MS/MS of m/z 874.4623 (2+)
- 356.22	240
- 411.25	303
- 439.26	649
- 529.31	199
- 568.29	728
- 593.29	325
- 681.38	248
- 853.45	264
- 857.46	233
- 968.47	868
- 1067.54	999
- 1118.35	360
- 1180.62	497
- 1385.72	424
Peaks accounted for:
356.22 internal-LLE
439.26 b4+
568.29 b5+
593.29 y6+
681.38 b6+
853.45 y8+
968.47 y9+
1067.54 y10+
1180.62 y11+
Best match: (pyro)-QTLLELVDFIQSGSSK (0.90)
Modifications: cyclisation to pyroglutamate on the N-terminus
Formula: C78H126N18O27
Error: +3.5 ppm
Bonds covered: 6 of 15
Taxon: Arabidopsis thaliana
Residues whose order the peaks leave open: Q1-L4, F9-I10, Q11-K16

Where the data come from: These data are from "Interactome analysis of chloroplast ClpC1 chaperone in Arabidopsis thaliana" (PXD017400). The sample was sourced from Arabidopsis thaliana. Sample details: material: rosette leaf, StrepTactin affinity eluate. enzyme=trypsin. MS instrument: Q Exactive.